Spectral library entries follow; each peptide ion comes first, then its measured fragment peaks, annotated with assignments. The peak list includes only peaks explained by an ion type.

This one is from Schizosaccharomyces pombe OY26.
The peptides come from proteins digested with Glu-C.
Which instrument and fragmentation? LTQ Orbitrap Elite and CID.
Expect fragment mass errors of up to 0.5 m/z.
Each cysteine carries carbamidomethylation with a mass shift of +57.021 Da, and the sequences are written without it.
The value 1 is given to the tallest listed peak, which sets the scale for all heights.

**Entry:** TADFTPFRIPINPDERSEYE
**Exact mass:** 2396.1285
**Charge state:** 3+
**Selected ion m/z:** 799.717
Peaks
{518.2, 0.033} (b5-H2O)
{536.1, 0.020} (b5)
{674.8, 0.021} (y11 2+)
{812.5, 0.036} (y6)
{883.2, 0.022} (y14 2+)
{931.9, 1.000} (y15 2+)
{982.4, 0.229} (y16 2+)
{1024.4, 0.049} (y8)
{1025.4, 0.025} (y8 iso1)
{1049.6, 0.025} (b9)
{1055.7, 0.055} (y17 2+)
{1125.7, 0.023} (b19 2+)
{1138.7, 0.033} (y9)
//
Confidence: secure, 99%

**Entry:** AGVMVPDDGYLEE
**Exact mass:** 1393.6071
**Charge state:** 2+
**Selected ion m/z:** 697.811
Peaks
{359.2, 0.079} (b4)
{430.4, 0.108} (a5)
{458.3, 0.331} (b5)
{610.3, 0.015} (y5)
{919.5, 0.039} (y8-H2O)
{937.4, 1.000} (y8)
{938.4, 0.025} (y8 iso1)
{1118.6, 0.060} (b11)
{1247.6, 0.104} (b12)
//
Confidence: secure, 99%

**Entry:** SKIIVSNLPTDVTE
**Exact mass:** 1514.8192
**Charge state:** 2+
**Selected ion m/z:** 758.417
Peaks
{249.1, 0.115} (y2)
{428.2, 0.063} (b8 2+)
{442.3, 0.130} (b4)
{513.3, 0.075} (a5)
{523.3, 0.060} (b5-H2O)
{541.3, 0.421} (b5)
{542.4, 0.089} (b5 iso1)
{611.5, 0.069} (b6-NH3)
{628.4, 0.184} (b6)
{634.3, 0.072} (b12 2+)
{643.3, 0.096} (y6-H2O)
{661.3, 1.000} (y6)
{662.3, 0.228} (y6 iso1)
{725.4, 0.091} (b7-NH3)
{774.4, 0.142} (y7)
{837.5, 0.062} (b8-H2O)
{838.5, 0.245} (b8-NH3)
{839.5, 0.059} (b8-NH3 iso1)
{855.5, 0.857} (b8)
{856.5, 0.261} (b8 iso1)
{975.4, 0.445} (y9)
{976.4, 0.118} (y9 iso1)
{1074.5, 0.147} (y10)
{1168.7, 0.121} (b11)
{1267.7, 0.482} (b12)
{1268.7, 0.252} (b12 iso1)
//
Confidence: secure, 99%